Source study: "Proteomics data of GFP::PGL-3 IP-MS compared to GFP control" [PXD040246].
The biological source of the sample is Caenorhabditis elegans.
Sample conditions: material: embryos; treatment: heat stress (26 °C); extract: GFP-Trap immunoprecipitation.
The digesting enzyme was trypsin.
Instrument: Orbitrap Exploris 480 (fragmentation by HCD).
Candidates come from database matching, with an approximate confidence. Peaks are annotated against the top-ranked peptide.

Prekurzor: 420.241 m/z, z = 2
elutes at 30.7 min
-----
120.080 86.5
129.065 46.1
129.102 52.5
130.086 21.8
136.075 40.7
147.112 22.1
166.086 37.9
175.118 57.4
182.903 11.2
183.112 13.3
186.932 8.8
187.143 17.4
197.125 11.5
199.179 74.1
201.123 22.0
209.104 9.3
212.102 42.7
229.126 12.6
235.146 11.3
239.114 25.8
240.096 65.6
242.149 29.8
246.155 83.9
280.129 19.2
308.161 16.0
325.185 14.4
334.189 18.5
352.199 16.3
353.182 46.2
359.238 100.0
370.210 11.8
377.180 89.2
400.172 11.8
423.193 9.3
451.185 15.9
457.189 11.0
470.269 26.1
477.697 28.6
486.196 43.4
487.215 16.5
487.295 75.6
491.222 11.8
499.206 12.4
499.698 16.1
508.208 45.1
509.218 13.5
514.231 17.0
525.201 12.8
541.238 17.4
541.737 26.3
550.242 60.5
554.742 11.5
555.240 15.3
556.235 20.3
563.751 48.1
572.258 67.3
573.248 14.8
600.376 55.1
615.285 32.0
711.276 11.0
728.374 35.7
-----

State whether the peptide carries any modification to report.
Yes. Mods: cyclisation to pyroglutamate on the N-terminus.

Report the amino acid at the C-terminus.
R, arginine.

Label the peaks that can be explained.
175.118 is y1 +R | 246.155 is y2 +A | 359.238 is y3 +I | 487.295 is y4 +Q | 600.376 is y5 +L | 240.096 is b2 +(pyro)-QQ | 353.182 is b3 +L | 229.126 is y2-NH3 | 470.269 is y4-NH3 | 212.102 is a2 | 325.185 is a3

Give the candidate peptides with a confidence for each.
1. (pyro)-QQLQIAR (0.98)

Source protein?
Pre-mRNA-processing factor 19 (prp-19, Q10051), residues 95 to 101 (other genes whose proteins hold it: 1).

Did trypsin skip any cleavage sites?
Zero.

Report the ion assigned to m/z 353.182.
The signal at m/z 353.182 corresponds to b3, namely the first 3 residues (QQL), charge 1+.

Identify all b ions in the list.
b2 and b3.